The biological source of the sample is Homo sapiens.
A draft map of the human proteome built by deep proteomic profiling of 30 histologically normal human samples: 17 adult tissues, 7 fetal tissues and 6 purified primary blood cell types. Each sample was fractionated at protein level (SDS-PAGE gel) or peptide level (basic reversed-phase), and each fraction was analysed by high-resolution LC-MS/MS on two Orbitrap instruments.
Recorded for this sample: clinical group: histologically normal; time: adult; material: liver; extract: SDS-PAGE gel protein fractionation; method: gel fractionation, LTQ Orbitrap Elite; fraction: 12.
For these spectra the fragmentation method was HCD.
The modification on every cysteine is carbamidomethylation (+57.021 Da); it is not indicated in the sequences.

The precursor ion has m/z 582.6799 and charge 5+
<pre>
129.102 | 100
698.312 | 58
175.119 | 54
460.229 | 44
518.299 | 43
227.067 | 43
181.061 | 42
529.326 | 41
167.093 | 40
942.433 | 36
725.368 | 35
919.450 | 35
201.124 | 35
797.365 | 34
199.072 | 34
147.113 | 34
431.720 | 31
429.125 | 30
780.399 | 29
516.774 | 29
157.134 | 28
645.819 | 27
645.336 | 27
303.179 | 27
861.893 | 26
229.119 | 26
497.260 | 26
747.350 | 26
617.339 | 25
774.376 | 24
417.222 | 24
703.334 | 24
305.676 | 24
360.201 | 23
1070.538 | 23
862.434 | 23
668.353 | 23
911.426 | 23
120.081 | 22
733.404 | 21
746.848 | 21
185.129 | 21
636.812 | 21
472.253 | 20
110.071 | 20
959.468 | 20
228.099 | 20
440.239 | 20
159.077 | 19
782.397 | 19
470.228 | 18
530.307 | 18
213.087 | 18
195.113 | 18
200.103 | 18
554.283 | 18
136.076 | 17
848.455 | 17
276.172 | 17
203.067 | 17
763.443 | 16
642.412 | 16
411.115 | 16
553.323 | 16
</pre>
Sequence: EDDSIRPFKVETSDEEIHDLHQ(deam)RI (very likely)
Mods: deamidation on Q22; Formula: C124H193N35O46; Backbone bonds with an ion: 7 of 23; Protein: Epoxide hydrolase 1 (EPHX1, P07099); Protein positions: 44-67; Species: Homo sapiens; Precursor neutral mass: 2908.363 Da; Residues the ladder does not order: E1-K9, I17-I24
Fragment assignments:
110.071 immonium H
120.081 immonium F
227.067 b(2)-H2O
429.125 b(4)-H2O
516.774 y(8) 2+
636.812 y(10)-H2O 2+
645.819 y(10) 2+
703.334 y(11) 2+
746.848 y(12) 2+
747.350 y(12) 2+ iso1
797.365 y(13) 2+
861.893 y(14) 2+
911.426 y(15) 2+